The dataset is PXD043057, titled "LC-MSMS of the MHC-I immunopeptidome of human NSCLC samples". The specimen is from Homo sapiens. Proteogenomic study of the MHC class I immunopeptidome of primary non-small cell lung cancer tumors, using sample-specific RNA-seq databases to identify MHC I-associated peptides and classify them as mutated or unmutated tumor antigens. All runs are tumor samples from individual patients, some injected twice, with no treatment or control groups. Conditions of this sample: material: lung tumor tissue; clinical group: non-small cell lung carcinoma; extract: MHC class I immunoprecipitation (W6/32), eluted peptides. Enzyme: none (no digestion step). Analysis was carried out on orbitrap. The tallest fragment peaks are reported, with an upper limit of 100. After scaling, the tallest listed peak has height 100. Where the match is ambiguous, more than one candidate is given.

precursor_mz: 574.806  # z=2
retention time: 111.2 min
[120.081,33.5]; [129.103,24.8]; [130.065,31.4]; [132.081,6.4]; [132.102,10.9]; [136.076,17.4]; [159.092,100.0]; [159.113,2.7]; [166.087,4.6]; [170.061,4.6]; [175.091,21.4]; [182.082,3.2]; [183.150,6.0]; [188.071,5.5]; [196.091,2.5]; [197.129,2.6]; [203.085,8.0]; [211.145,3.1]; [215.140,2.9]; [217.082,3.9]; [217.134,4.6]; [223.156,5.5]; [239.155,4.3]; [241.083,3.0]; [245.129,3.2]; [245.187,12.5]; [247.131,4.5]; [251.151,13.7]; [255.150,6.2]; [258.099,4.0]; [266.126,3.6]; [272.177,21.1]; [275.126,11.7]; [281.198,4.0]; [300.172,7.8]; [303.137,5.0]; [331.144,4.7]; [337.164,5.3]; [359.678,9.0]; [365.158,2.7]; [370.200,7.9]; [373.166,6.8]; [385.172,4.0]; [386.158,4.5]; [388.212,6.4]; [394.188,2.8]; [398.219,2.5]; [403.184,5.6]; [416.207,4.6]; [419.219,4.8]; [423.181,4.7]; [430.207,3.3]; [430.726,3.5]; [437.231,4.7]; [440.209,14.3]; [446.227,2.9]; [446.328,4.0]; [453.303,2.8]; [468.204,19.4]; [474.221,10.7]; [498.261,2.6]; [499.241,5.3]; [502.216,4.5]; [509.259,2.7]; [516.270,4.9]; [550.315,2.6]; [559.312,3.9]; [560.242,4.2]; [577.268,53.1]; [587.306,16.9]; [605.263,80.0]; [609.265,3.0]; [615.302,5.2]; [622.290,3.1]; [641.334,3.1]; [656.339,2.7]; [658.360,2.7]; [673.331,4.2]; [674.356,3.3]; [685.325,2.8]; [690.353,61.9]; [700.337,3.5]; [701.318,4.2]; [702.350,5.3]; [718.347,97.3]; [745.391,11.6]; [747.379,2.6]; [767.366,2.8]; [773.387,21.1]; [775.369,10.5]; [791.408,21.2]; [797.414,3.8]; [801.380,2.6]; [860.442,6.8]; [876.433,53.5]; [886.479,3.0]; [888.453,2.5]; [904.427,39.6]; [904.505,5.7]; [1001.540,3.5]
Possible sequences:
  MAQHHLWIL - almost certain, 99%
Chemical formula: C54H81N15O11S; Monoisotopic mass: 1147.5961 Da; Matched intensity: 57%; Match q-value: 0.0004; From protein: SLAM family member 5 (CD84, Q9UIB8); Organism: Homo sapiens; Measured neutral mass: 1147.597 Da
Matched peaks: y1 (132.102); immonium W (159.092); a2 (175.091); b2 (203.085); y2 (245.187); b5²⁺ (303.137); b3 (331.144); internal-AQH (337.164); b6²⁺ (359.678); internal-HHL (388.212); internal-QHH (403.184); internal-HLW (437.231); a4 (440.209); b4 (468.204); internal-AQHH (474.221); b8²⁺ (509.259); internal-QHHL (516.270); internal-HLWI (550.315); a5 (577.268); b5 (605.263); a6 (690.353); b6-H2O (700.337); b6-NH3 (701.318); b6 (718.347); a7 (876.433); b7 (904.427)